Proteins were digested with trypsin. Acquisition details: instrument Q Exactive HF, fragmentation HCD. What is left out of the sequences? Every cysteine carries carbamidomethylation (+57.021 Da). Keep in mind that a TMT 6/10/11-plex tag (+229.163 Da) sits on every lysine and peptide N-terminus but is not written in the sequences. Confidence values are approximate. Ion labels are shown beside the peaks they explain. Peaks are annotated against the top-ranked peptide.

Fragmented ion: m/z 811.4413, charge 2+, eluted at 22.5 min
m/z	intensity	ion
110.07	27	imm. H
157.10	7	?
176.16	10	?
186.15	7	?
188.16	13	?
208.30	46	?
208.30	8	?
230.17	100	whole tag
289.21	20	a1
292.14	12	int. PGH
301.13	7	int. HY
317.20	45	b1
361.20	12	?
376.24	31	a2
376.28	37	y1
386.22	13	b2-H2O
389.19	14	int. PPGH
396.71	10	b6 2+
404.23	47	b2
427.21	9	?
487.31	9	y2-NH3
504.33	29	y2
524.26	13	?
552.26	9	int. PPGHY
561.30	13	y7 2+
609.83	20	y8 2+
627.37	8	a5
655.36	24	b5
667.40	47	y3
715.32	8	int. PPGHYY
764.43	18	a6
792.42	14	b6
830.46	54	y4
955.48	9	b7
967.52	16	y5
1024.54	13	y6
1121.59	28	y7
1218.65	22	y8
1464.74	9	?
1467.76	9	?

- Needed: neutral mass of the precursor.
  First m/z − 1.00728, then × 2: 1620.868 Da.

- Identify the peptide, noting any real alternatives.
  SSPPGHYYQK (confident)

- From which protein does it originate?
  OCIA domain-containing protein 1 (OCIAD1, Q9NX40), residues 122 to 131.

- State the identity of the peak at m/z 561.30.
  At m/z 561.30 the ion is y7 2+, which denotes the last 7 residues (PGHYYQK), charge 2+.

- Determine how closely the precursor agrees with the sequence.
  We calculate m/z 811.4406, so the error is +0.9 ppm.